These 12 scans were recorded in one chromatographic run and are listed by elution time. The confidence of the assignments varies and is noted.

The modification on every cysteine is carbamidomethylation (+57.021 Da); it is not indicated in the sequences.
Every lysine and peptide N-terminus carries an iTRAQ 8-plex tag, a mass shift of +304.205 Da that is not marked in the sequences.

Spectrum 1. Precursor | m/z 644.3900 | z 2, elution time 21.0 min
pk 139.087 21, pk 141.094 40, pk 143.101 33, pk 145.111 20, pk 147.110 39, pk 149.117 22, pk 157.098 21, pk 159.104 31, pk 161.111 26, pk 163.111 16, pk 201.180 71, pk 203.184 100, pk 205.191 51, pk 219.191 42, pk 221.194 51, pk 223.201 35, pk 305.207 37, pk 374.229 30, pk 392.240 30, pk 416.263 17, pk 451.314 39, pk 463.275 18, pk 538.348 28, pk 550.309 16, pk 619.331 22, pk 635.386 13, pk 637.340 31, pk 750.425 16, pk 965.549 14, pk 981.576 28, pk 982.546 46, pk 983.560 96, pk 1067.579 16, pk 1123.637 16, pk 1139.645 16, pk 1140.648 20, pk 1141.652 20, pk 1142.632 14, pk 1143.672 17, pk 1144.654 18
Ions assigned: y1 +K 451.314, y2 +S 538.348, b1 +S 392.240, b2 +A 463.275, b3 +S 550.309, b4 +S 637.340, b5 +I 750.425, b4-H2O 619.331, p-H2O++ 635.386, cleaved tag 305.207
Candidates, best first:
1) SASSISK 0.95

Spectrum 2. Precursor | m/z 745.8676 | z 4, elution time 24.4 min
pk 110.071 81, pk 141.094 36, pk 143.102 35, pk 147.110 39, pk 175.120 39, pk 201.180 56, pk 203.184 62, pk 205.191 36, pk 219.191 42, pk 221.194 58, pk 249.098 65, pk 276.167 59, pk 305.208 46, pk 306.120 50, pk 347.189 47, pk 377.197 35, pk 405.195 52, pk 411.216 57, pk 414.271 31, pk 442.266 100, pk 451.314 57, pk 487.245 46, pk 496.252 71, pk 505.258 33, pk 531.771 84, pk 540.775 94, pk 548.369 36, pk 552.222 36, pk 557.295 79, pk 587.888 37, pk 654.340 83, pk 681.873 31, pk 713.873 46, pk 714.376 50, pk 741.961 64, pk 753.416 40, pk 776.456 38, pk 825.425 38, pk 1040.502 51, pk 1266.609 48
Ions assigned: y1 +R 175.120, y2 +T 276.167, b1 +H 442.266, b3++ +HN 347.189, b4++ +Q 411.216, b6++ +ST 505.258, b7++ +A 540.775, b9++ +IN 654.340, y9-CH4SO 1040.502, y11-CH4SO 1266.609, b6-H2O++ 496.252, b7-H2O++ 531.771, a1 414.271, imm H 110.071
Candidates, best first:
1) HHNQSTAINLNNPESQSM[Oxidation]HLETR as its M+2 isotope 0.60
2) HHNQSTAINLNNP[Oxidation]ESQSMHLETR as its M+2 isotope 0.15
3) HHNQSTAINLN[Deamidated]NPESQSM[Oxidation]HLETR as its M+1 isotope 0.10

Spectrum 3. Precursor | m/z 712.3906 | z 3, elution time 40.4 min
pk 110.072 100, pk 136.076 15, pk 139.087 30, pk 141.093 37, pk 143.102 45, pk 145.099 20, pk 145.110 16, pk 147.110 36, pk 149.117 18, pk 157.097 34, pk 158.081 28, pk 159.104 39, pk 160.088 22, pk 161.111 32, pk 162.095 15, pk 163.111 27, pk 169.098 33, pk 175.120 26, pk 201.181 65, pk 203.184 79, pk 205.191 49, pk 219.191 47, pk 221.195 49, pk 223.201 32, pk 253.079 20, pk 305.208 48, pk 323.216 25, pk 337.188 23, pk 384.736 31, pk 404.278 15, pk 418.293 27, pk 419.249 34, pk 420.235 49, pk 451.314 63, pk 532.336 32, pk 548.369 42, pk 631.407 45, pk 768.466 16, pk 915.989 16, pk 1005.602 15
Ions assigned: b2 +NL 532.336, b3 +V 631.407, b4 +H 768.466, b4++ 384.736, imm H 110.072
Candidates, best first:
1) NLVHIITHGEEKD + a sodium ion in place of a proton (+21.982 Da) (site open) 0.35

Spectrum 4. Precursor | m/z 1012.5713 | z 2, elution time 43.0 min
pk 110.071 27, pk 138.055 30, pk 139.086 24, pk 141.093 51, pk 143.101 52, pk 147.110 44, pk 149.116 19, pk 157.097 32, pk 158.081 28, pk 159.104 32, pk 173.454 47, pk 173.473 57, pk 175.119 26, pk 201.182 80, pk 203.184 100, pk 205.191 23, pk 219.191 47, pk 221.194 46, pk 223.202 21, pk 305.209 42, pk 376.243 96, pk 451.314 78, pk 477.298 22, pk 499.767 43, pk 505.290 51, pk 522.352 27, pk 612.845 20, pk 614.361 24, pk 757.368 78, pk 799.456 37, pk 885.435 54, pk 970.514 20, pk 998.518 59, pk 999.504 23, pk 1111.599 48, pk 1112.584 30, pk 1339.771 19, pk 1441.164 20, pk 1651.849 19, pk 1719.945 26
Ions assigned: y1 +K 451.314, y2 +A 522.352, y4 +NY 799.456, b1 +A 376.243, b2 +E 505.290, b4 +HD 757.368, b5 +Q 885.435, b6 +L 998.518, b6++ 499.767, b7 +L 1111.599, b8++ +L 612.845, a2 477.298, a3 614.361, a6 970.514, imm H 110.071, cleaved tag 305.209
Candidates, best first:
1) AEHDQLLLNYAK as its M+1 isotope 0.99

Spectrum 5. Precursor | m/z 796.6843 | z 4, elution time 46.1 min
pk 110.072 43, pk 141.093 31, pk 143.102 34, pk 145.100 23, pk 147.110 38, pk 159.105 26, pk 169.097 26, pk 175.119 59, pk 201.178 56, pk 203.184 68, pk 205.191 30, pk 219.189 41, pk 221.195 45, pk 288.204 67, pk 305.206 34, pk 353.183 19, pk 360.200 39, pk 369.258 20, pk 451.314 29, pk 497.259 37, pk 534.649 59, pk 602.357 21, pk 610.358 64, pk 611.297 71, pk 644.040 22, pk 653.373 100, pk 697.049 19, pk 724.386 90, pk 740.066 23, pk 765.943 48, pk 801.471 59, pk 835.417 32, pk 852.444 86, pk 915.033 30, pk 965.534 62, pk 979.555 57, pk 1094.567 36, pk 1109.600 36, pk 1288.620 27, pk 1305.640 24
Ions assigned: y1 +R 175.119, y3 +AN 360.200, y4 +H 497.259, y5 +N 611.297, y6 +L 724.386, y7 +Q 852.444, y8 +I 965.534, y9 +E 1094.567, b1++ +K 369.258, b6++ 801.471, b6+++ 534.649, b8++ +LN 915.033, b8+++ 610.358, b9++ +E 979.555, b9+++ 653.373, b10+++ +M 697.049, b11++ +E 1109.600, b11+++ 740.066, y7-NH3 835.417, imm H 110.072
Candidates, best first:
1) KKMEGDLNEMEIQLNHANR as its M+1 isotope 0.99

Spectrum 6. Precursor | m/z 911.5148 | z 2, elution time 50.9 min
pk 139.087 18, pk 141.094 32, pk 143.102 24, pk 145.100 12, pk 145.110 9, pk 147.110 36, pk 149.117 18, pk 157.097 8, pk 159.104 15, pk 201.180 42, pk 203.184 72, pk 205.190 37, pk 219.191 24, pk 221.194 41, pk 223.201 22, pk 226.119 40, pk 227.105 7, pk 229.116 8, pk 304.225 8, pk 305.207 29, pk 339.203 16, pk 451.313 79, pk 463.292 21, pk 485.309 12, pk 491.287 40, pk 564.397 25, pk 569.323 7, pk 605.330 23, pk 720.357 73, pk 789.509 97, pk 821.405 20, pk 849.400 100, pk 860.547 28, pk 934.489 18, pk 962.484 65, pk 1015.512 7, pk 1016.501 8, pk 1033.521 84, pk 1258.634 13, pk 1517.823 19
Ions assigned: y1 +K 451.313, y2 +I 564.397, y4 +PQ 789.509, y5 +A 860.547, b1 +W 491.287, b2 +N 605.330, b3 +D 720.357, b4 +E 849.400, b5 +I 962.484, b6 +A 1033.521, b8 +PQ 1258.634, b6-H2O 1015.512, b6-NH3 1016.501, a1 463.292, a4 821.405, a5 934.489, internal-PQ 226.119, internal-PQI 339.203
Candidates, best first:
1) WNDEIAPQIK 0.99

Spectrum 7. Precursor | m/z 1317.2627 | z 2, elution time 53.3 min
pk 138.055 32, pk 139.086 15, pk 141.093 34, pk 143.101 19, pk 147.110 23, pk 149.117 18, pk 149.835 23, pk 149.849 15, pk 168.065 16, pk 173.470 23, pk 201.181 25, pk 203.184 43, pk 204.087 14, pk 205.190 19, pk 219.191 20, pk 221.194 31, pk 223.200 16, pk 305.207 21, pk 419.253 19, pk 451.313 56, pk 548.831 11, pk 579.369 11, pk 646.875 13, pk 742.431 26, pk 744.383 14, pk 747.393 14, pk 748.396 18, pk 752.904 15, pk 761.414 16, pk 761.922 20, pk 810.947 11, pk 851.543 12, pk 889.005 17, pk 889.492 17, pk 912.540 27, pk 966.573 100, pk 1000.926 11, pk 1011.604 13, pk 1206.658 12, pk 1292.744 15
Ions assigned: y1 +K 451.313, y2 +Q 579.369, y3 +Y 742.431, y5 +GL 912.540, y6 +V 1011.604, b1 +N 419.253, b2 +K 851.543, b3 +D 966.573, b8++ 761.414, b9++ +V 810.947, b8-NH3++ 752.904, cleaved tag 305.207, b8++ isotope 761.922
Candidates, best first:
1) NKDPLN[Deamidated]ETVVGLYQK as its M+2 isotope 0.80
2) NKDPLNETVVGLYQK as its M+3 isotope 0.10
The 1 Da shift has two readings: isotope or deamidation.

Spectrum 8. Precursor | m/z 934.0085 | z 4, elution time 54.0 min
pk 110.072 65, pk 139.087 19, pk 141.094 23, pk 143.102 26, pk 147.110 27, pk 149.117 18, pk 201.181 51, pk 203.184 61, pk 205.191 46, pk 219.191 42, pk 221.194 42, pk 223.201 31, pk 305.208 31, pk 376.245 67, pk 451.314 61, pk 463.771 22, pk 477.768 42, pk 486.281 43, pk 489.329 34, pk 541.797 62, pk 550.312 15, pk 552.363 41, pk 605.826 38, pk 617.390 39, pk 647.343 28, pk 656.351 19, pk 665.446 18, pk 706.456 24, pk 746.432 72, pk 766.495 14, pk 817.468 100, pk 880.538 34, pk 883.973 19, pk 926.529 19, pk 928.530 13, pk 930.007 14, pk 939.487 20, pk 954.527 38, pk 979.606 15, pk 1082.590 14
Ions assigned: y1 +K 451.314, y2 +T 552.363, y3 +L 665.446, y4 +T 766.495, y5 +N 880.538, y6 +V 979.606, y7++ +K 706.456, y11++ 928.530, b1 +A 376.245, b2 +L 489.329, b3 +Q 617.390, b4 +E 746.432, b5 +A 817.468, b6 +H 954.527, b6++ 477.768, b7 +Q 1082.590, b7++ 541.797, b8++ +Q 605.826, b9++ +T 656.351, b14++ 939.487, b9-H2O++ 647.343, a6 926.529, imm H 110.072
Candidates, best first:
1) ALQEAHQQTLDD[Dehydrated]LQAEEDKVNTLTK 0.35
2) ALQEAHQQTLD[Dehydrated]DLQAEEDKVNTLTK 0.35
3) ALQEAHQQT[Dehydrated]LDDLQAEEDKVNTLTK 0.10
Localization is not certain.

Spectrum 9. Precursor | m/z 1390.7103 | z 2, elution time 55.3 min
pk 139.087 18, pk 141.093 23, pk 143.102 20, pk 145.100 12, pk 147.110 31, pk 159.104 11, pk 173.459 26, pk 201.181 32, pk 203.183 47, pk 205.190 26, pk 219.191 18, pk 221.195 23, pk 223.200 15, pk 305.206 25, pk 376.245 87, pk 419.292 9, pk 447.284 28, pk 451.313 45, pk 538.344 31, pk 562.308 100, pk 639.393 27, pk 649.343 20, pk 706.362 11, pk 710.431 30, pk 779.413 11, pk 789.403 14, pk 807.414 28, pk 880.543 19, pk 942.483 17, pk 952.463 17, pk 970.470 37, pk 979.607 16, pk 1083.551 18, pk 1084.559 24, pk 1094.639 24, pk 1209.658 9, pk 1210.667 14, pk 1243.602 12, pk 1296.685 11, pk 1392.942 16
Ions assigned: y1 +K 451.313, y2 +S 538.344, y3 +T 639.393, y4 +A 710.431, y6 +GI 880.543, y7 +V 979.607, y8 +D 1094.639, y9 +N[Deamidated] 1209.658, y10 +S 1296.685, b1 +A 376.245, b2 +A 447.284, b3 +D 562.308, b4 +S 649.343, b5 +G 706.362, b6 +T 807.414, b7 +Y 970.470, b8 +I 1083.551, b9 +C 1243.602, b6-H2O 789.403, b7-H2O 952.463, a2 419.292, a6 779.413, a7 942.483, b8 isotope 1084.559
Candidates, best first:
1) AADSGTYICQLSN[Deamidated]DVGIATSK 0.90

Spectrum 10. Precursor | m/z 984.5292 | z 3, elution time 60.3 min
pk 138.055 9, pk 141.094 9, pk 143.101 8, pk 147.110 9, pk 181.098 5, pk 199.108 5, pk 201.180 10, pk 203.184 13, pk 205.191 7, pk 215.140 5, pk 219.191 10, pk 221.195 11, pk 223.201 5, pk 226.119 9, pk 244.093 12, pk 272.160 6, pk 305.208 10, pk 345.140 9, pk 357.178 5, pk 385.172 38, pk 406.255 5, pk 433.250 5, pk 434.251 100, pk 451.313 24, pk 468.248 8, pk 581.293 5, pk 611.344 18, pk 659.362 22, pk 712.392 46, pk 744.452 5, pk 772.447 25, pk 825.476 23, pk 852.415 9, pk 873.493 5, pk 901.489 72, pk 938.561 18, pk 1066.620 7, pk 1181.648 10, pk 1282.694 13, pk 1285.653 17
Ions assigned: y1 +K 451.313, y2 +C 611.344, y3 +T 712.392, y4 +I 825.476, y5 +L 938.561, y6 +Q 1066.620, y7 +N[Deamidated] 1181.648, y8 +T 1282.694, b1 +E 434.251, b3 +PQ 659.362, b4 +I 772.447, b5 +E 901.489, b9 1285.653, a1 406.255, a4 744.452, a5 873.493, internal-PT-H2O 181.098, internal-PT 199.108, internal-LT 215.140, internal-PQ 226.119, internal-N[Deamidated]Q 244.093, internal-LTG 272.160, internal-TN[Deamidated]Q 345.140, internal-N[Deamidated]QL 357.178, internal-PTAD 385.172
Candidates, best first:
1) EPQIEPTADLTGITN[Deamidated]QLITCK 0.98

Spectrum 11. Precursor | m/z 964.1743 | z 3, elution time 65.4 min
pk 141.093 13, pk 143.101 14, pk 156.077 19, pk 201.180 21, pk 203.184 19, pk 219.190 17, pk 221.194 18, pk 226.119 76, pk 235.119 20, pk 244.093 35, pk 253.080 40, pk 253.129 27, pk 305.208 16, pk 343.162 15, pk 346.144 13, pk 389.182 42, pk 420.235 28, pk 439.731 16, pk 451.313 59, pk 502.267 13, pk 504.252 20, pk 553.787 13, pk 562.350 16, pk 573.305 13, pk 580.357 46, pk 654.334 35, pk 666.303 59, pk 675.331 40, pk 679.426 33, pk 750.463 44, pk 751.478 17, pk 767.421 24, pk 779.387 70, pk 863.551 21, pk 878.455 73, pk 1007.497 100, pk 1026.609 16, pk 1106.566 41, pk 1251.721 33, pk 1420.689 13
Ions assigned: y1 +K 451.313, y2 +E 580.357, y3 +V 679.426, y4 +A 750.463, y5 +L 863.551, y6 +Y 1026.609, y8 +PQ 1251.721, b1 +D 420.235, b3 +MD 666.303, b4 +L 779.387, b5 +V 878.455, b6 +E 1007.497, b7 +V 1106.566, b10 +NEA 1420.689, y2-H2O 562.350, internal-PQ 226.119, internal-NE 244.093, internal-EVN 343.162, internal-PQY 389.182, internal-PQYL 502.267, internal-PQYLA 573.305
Candidates, best first:
1) DMDLVEVNEAFAPQYLAVEK as its M+1 isotope 0.99

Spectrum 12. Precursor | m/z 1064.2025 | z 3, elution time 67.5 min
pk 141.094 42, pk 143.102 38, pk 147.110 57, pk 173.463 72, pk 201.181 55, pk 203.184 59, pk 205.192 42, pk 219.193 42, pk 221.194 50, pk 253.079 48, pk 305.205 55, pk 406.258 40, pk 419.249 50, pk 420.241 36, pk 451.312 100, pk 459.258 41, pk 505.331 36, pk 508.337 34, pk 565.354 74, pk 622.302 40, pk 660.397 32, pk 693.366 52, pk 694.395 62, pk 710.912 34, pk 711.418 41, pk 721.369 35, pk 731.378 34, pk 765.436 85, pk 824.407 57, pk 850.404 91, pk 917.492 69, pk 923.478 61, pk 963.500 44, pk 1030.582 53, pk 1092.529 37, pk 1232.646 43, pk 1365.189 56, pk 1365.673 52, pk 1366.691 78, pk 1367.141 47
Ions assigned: y1 +K 451.312, y9++ 710.912, b1 +D 420.241, b3 +SD 622.302, b4 +V 721.369, b5 +E 850.404, b6 +L 963.500, b7 +E 1092.529, y9++ isotope 711.418
Candidates, best first:
1) DSDVELECEVMGTPPFEVTWLK as its M+1 isotope 0.90

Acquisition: Sample: Sus scrofa domesticus. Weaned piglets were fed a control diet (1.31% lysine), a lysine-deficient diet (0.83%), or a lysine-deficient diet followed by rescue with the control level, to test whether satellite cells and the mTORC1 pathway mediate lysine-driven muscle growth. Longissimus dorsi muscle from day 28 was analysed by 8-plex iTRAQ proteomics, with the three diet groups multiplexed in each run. Digestion of the proteins employed trypsin. Spectra were acquired by HCD fragmentation; the instrument was Orbitrap Fusion.